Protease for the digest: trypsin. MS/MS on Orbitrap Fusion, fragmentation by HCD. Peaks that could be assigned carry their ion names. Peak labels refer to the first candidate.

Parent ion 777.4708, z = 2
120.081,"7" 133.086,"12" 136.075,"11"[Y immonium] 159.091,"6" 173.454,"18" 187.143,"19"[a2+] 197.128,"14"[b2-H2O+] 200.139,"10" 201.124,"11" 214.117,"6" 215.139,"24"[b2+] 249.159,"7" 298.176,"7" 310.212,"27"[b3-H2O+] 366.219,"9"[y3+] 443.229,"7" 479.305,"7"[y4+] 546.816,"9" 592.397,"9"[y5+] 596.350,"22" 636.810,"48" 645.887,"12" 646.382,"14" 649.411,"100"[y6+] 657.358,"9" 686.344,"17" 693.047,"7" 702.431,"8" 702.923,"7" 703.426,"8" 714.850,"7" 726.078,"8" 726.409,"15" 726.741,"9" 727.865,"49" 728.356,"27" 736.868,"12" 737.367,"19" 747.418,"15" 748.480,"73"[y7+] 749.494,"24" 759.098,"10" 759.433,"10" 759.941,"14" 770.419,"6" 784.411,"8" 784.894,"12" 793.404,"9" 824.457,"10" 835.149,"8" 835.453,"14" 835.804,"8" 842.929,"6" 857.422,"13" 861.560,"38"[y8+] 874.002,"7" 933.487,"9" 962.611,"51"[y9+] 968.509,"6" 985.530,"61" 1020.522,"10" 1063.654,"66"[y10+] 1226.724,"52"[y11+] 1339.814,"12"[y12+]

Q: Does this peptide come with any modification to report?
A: Affirmative: a heavy SILAC label on R14.

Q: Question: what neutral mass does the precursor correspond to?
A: Computed: 1552.927 Da. Method: (m/z − 1.00728) × 2.

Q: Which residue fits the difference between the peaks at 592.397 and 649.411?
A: The gap comes to 57.014. The residue that fits is glycine (G), residue mass 57.021.

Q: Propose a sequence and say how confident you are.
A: LTIYTTLVGLLNAR[Label:13C(6)] (confident)